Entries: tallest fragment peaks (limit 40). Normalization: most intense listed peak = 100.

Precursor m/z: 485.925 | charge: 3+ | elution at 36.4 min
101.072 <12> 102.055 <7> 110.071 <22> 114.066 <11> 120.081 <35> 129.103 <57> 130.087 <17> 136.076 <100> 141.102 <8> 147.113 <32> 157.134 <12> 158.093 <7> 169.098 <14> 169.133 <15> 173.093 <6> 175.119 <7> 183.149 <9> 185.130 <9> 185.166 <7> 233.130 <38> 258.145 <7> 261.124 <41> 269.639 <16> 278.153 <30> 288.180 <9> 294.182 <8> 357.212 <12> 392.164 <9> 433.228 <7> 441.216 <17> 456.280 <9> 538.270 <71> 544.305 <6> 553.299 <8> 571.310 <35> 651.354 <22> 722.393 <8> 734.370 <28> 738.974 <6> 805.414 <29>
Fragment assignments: 147.11: y1 | 278.15: y2 | 441.22: y3 | 538.27: y4 | 269.64: y4++ | 651.35: y5 | 722.39: y6 | 258.15: b2 | 357.21: b3 | 456.28: b4 | 571.31: b5 | 734.37: b6 | 805.41: b7 | 129.10: y1-H2O | 130.09: y1-NH3 | 261.12: y2-NH3 | 553.30: b5-H2O | 157.13: AL-CO internal | 185.13: AL internal | 392.16: PYM internal | 102.06: Imm-E | 136.08: Imm-Y
Peptide: KEVVDYALPYMK (very strong, 99%)
Molecular formula: C68H106N14O19S | Monoisotopic mass: 1454.7479 Da | Cleavages seen: 10 of 11 | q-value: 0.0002 | Stretches of unproven order: K1-E2

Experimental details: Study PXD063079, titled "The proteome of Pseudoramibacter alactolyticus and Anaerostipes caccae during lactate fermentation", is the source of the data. Species listed for the study: Anaerostipes caccae and Pseudoramibacter alactolyticus. The sample: material: cells; time: mid-exponential phase. Proteolysis was carried out with trypsin. Instrument and fragmentation method: Q Exactive, HCD.